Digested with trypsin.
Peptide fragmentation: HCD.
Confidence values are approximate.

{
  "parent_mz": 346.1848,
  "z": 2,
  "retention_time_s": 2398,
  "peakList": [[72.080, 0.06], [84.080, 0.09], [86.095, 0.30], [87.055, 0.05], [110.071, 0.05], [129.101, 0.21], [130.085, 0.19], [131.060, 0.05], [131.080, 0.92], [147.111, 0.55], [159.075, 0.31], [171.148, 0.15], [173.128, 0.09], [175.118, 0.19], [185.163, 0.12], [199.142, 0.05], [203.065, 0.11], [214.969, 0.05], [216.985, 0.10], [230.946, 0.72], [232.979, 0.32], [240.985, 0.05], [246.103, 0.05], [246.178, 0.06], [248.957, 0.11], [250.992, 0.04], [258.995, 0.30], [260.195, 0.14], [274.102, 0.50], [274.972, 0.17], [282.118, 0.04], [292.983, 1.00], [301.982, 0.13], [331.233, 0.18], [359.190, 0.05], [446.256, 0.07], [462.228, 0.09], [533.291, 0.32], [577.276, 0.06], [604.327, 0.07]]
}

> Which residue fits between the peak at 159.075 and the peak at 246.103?
The residue matching the gap of 87.028 is serine (S), residue mass 87.032.

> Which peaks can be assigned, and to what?
147.111 is y1 | 260.195 is y2 | 331.233 is y3 | 446.256 is y4 | 533.291 is y5 | 604.327 is y6 | 159.075 is b2 | 246.103 is b3 | 129.101 is y1-18 | 130.085 is y1-17 | 131.080 is a2 | 274.102 is ASD internal | 84.080 is imm K-17 | 86.095 is imm L/I

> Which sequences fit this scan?
SASDALK, probability 0.99

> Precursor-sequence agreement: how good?
With a calculated m/z of 346.1847, the error comes to +0.3 ppm.

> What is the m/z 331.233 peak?
m/z 331.233 represents y3, namely the last 3 residues (ALK), charge 1+.

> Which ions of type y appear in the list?
y1, y2, y3, y4, y5 and y6.